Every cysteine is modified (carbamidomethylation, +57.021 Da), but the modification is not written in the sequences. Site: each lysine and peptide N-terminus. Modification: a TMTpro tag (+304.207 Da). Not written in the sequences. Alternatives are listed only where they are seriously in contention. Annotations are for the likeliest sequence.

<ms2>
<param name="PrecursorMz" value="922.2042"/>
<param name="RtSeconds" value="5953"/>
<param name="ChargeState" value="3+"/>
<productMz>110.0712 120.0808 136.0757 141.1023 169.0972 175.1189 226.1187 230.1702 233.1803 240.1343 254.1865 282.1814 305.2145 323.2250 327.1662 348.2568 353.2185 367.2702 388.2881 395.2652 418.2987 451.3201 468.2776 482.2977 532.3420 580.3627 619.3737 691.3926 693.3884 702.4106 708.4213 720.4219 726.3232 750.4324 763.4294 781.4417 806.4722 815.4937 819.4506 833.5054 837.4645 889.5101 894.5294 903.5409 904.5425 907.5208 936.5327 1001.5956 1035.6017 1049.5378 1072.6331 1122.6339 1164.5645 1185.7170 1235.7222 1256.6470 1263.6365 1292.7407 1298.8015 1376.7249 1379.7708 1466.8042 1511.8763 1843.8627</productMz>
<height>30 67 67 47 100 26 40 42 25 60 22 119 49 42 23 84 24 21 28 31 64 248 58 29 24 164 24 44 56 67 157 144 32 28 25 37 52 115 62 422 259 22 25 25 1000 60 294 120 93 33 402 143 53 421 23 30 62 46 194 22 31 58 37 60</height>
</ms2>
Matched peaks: 451.3201: y1, 580.3627: y2, 708.4213: y3, 837.4645: y4, 936.5327: y5, 1035.6017: y6, 1122.6339: y7, 1235.7222: y8, 1292.7407: y9, 1379.7708: y10, 1466.8042: y11, 418.2987: b1, 532.3420: b2, 619.3737: b3, 720.4219: b4, 833.5054: b5, 904.5425: b6, 1001.5956: b7, 1072.6331: b8, 1185.7170: b9, 1298.8015: b10, 691.3926: y3-NH3, 819.4506: y4-H2O, 781.4417: y12-H2O^2, 702.4106: b4-H2O, 815.4937: b5-H2O, 1511.8763: b13-H2O, 141.1023: internal-AP-CO, 169.0972: internal-AP, 240.1343: internal-APA, 282.1814: internal-IAP, 353.2185: internal-IAPA, 395.2652: internal-PALI, 482.2977: internal-PALIS, 305.2145: tag ion
Rank 1: INSTIAPALISSGLSVVEQEK
Posterior probability: 99%
Other possibilities: none
PTMs: only the fixed ones; Intensity explained: 82%; Bond coverage: 20 of 20; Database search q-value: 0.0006; Protein: Gamma-enolase (Eno2, P07323); Protein's organism: Rattus norvegicus; Specificity: one end was not made by the enzyme; Order not fixed by the main ion series: none

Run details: Organism(s): Rattus norvegicus. The proteins had been digested by trypsin. For these measurements the instrument was Q Exactive HF.